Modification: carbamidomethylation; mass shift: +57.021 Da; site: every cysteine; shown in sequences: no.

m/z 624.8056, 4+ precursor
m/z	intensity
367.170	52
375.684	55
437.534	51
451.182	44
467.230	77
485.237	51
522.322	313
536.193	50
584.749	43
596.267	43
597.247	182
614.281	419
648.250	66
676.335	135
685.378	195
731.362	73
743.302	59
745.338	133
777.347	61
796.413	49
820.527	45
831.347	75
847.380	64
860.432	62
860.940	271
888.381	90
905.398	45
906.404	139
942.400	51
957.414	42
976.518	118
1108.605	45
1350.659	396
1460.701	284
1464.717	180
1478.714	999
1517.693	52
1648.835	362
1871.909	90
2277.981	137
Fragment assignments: 522.322 -> y4, 685.378 -> y5 +Y, 976.518 -> y7 +YK, 1350.659 -> y11, 1478.714 -> y12 +Q, 796.413 -> y13^2+ +I, 1648.835 -> y14 +G, 860.432 -> y15^2+ +A, 485.237 -> b4, 614.281 -> b5 +E, 777.347 -> b6 +Y, 905.398 -> b8 +AG, 906.404 -> b16^2+, 1460.701 -> y12-H2O, 731.362 -> y12-NH3^2+, 467.230 -> b4-H2O, 596.267 -> b5-H2O, 597.247 -> b5-NH3, 831.347 -> b7-NH3, 888.381 -> b8-NH3
Peptide: QLENEYAGIQGDMAYKYPIHR
Match probability: 99%
Modifications: none
Molecular formula: C111H166N30O34S
Matched intensity: 71%
Cleavages seen: 10 of 20
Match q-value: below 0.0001
Protein: Aspartate-semialdehyde dehydrogenase (asd, A0A1J7BVL8)
Residues whose order the peaks leave open: Q1-N4, G11-A14, Y15-K16, P18-R21

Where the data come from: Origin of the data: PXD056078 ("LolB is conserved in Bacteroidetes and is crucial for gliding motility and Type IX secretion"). The analysed material came from Flavobacterium johnsoniae. Digestion protease: trypsin. Measured on timsTOF Pro.